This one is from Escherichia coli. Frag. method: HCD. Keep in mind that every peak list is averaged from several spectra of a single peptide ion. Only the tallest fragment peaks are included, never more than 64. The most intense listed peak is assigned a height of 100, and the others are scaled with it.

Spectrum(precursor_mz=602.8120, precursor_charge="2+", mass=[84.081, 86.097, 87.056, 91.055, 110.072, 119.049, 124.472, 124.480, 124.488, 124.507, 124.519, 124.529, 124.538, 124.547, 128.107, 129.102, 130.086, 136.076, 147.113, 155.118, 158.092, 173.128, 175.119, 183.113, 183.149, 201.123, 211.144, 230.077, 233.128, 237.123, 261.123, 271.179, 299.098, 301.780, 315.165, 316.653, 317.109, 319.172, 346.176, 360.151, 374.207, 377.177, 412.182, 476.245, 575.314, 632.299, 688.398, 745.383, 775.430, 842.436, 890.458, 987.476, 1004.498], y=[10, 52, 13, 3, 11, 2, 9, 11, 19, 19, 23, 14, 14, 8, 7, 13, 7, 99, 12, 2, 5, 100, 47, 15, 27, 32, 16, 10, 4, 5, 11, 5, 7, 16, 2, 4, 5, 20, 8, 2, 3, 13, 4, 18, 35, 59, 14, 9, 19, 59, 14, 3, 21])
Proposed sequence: SLNDSIVVSDR (confidence 0.99)
Modified residues: none | Formula: C49H85N15O20 | Monoisotopic mass: 1203.6095 Da | Intensity explained: 45% | Bond coverage: 8 of 10 | Protein match: Protein translocase subunit SecF (secF, P0AG93) | Species: Escherichia coli
Peak annotations: 86.097 Imm-L/I | 87.056 Imm-N | 158.092 y1-NH3 | 173.128 a2 | 175.119 y1 | 183.113 b2-H2O | 201.123 b2 | 230.077 int. ND | 299.098 int. NDS-H2O | 315.165 b3 | 317.109 int. NDS | 360.151 y3-NH3 | 377.177 y3 | 412.182 b4-H2O | 476.245 y4 | 575.314 y5 | 688.398 y6 | 775.430 y7 | 890.458 y8 | 987.476 y9-NH3 | 1004.498 y9